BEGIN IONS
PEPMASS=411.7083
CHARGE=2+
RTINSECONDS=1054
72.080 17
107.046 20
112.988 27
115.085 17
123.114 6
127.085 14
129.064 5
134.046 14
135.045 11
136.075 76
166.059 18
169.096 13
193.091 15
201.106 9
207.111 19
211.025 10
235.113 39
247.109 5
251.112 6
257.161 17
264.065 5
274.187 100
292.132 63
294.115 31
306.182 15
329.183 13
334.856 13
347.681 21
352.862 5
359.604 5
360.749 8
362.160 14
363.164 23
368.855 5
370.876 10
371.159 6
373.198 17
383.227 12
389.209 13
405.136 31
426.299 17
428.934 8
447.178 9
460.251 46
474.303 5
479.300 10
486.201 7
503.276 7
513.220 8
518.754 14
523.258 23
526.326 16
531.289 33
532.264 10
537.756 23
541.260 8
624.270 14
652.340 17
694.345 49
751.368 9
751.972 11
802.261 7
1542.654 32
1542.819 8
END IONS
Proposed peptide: AGYAADVR, probability 99%
PTMs: none
Formula: C35H55N11O12
Theoretical neutral mass: 821.4032 Da
Mass error: -1.4 ppm
Explained intensity: 41%
Bond coverage: 6 of 7
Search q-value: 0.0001
Precursor neutral mass: 821.402 Da
Assigned peaks:
* 274.187 = y2
* 389.209 = y3
* 460.251 = y4
* 531.289 = y5
* 694.345 = y6
* 347.681 = y6++
* 751.368 = y7
* 129.064 = b2
* 292.132 = b3
* 363.164 = b4
* 257.161 = y2-NH3
* 72.080 = imm. V
* 136.075 = imm. Y

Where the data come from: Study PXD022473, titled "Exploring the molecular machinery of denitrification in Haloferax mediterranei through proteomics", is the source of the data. Organism(s): Haloferax mediterranei ATCC 33500. Recorded for this sample: strain: R-4 (ATCC 33500); material: membrane fraction (detergent micelles); genotype: wild type; treatment: anaerobic with 50 mM nitrate (denitrifying); time: 6 days anaerobic incubation; medium: 20% salt water with 0.5% yeast extract; extract: Triton X-100 solubilised membrane proteins; method: reversed-phase peptide LC, positive ESI QTOF, Auto MS/MS. Digestion protease: trypsin. Fragmentation was carried out by CID.